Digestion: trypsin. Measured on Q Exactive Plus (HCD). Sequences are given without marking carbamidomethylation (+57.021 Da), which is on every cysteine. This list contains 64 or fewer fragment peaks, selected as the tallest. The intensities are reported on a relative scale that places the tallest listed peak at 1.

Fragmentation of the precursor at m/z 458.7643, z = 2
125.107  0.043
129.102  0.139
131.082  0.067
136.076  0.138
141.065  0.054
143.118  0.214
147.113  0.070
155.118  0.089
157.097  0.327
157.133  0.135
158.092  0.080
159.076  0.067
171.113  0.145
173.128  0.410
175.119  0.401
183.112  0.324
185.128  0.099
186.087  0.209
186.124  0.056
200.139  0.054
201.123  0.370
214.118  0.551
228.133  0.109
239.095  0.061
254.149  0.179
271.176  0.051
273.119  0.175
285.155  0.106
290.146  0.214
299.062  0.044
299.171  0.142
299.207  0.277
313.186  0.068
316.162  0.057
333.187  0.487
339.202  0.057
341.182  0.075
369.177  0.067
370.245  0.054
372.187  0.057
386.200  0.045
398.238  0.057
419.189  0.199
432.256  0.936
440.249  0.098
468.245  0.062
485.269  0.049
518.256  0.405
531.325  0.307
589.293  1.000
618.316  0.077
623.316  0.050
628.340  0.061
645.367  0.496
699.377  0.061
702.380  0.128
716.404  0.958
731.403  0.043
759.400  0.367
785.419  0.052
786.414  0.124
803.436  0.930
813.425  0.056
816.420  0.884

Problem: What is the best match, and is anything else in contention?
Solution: LSANVVGTR (confidence 0.99)

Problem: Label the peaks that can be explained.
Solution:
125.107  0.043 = unknown
129.102  0.139 = int VG-CO
131.082  0.067 = int SA-CO
136.076  0.138 = unknown
141.065  0.054 = int SA-H2O
143.118  0.214 = unknown
147.113  0.070 = unknown
155.118  0.089 = unknown
157.097  0.327 = int VG
157.133  0.135 = unknown
158.092  0.080 = y1-NH3
159.076  0.067 = int SA
171.113  0.145 = unknown
173.128  0.410 = a2
175.119  0.401 = y1
183.112  0.324 = b2-H2O
185.128  0.099 = unknown
186.087  0.209 = int AN
186.124  0.056 = int NV-CO
200.139  0.054 = unknown
201.123  0.370 = b2
214.118  0.551 = int NV
228.133  0.109 = unknown
239.095  0.061 = unknown
254.149  0.179 = b3-H2O
271.176  0.051 = unknown
273.119  0.175 = int SAN
285.155  0.106 = int ANV
290.146  0.214 = unknown
299.062  0.044 = unknown
299.171  0.142 = unknown
299.207  0.277 = unknown
313.186  0.068 = int NVV
316.162  0.057 = y3-NH3
333.187  0.487 = y3
339.202  0.057 = unknown
341.182  0.075 = unknown
369.177  0.067 = b4-NH3
370.245  0.054 = unknown
372.187  0.057 = int SANV
386.200  0.045 = b4
398.238  0.057 = unknown
419.189  0.199 = unknown
432.256  0.936 = y4
440.249  0.098 = unknown
468.245  0.062 = b5-NH3
485.269  0.049 = b5
518.256  0.405 = unknown
531.325  0.307 = y5
589.293  1.000 = unknown
618.316  0.077 = unknown
623.316  0.050 = unknown
628.340  0.061 = y6-NH3
645.367  0.496 = y6
699.377  0.061 = y7-NH3
702.380  0.128 = unknown
716.404  0.958 = y7
731.403  0.043 = unknown
759.400  0.367 = unknown
785.419  0.052 = y8-H2O
786.414  0.124 = y8-NH3
803.436  0.930 = y8
813.425  0.056 = unknown
816.420  0.884 = unknown

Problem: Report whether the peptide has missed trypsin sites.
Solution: No, none.